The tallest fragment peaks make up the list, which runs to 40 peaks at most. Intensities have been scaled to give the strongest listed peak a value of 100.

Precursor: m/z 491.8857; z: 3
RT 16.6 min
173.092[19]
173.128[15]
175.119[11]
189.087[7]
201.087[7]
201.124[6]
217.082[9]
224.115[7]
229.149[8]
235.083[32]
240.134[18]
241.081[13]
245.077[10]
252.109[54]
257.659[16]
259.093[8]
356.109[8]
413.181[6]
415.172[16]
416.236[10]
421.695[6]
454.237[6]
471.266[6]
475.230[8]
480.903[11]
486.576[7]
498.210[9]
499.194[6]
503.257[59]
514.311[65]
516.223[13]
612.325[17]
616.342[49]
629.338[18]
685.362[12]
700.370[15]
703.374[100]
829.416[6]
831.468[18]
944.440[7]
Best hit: AAEEEDEADPK(gg)R 0.99
Mods: a diglycine remnant of ubiquitin on K11
Calculated monoisotopic mass: 1472.6379 Da
Precursor mass error: -1.8 ppm
Cleavages seen: 6 of 11
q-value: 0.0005
Precursor neutral mass: 1472.635 Da
Fragment annotation: y1 175.119, y3 514.311, y3++ 257.659, y4 629.338, y5 700.370, y6 829.416, y7 944.440

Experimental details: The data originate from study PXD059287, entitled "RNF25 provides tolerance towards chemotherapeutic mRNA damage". The sample derives from Homo sapiens. The sample: strain: HAP1; material: cells; dose: 5 µM; time: 4 hours; extract: diGly (ubiquitin remnant) peptide enrichment. Peptides were generated by digestion with trypsin. For these measurements the instrument was Q Exactive Plus and fragmentation was done by HCD.